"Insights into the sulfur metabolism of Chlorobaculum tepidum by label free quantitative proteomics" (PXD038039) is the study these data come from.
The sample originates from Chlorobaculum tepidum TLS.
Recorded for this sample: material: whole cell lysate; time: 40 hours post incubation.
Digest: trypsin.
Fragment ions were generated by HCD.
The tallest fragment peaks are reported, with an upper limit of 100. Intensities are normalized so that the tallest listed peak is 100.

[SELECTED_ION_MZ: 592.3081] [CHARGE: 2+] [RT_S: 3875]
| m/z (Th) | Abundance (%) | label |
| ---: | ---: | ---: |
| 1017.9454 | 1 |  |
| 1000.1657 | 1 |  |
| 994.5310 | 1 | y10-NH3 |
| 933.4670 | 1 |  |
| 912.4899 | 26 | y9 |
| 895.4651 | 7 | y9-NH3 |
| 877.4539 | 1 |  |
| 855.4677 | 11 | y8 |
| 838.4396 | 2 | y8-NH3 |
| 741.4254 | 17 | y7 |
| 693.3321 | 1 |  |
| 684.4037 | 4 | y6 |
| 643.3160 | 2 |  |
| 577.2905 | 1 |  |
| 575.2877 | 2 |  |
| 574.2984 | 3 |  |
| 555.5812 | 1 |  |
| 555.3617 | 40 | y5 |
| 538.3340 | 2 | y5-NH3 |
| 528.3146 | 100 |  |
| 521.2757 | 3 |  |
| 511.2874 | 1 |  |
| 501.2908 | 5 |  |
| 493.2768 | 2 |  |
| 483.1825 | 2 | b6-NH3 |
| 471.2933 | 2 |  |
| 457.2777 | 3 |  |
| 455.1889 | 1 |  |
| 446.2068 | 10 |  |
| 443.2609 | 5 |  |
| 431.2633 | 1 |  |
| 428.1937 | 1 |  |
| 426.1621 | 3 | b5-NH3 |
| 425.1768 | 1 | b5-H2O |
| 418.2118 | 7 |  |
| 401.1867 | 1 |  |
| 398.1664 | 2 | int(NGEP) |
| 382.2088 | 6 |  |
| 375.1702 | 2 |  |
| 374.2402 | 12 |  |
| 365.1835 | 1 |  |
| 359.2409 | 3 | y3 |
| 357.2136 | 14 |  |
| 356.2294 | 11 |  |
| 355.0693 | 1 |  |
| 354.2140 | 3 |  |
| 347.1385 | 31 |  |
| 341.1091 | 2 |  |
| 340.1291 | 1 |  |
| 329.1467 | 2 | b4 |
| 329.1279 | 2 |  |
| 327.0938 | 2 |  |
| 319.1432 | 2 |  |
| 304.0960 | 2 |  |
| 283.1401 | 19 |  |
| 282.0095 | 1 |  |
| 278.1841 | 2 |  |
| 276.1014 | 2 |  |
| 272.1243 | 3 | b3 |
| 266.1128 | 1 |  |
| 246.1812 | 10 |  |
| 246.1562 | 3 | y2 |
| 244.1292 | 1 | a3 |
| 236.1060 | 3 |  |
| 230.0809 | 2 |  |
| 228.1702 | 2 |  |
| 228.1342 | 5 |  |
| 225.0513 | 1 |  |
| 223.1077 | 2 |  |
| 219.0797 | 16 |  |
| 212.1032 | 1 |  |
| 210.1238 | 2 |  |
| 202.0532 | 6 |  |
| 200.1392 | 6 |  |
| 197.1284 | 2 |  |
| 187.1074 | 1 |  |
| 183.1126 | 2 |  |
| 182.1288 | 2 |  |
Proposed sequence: GDVGNGEPVLAR
Conf.: 99%
Modified residues: none | Theoretical neutral mass: 1182.5993 Da | Error: +2.0 ppm | Bonds covered: 7 of 11 | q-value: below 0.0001 | Source protein: Riboflavin biosynthesis protein RibBA (ribBA, Q8KC35) | Position in protein: 246-257 | Species: Chlorobaculum tepidum | Precursor neutral mass: 1182.602 Da | Order not shown by the fragments: G1-V3, P8-V9, A11-R12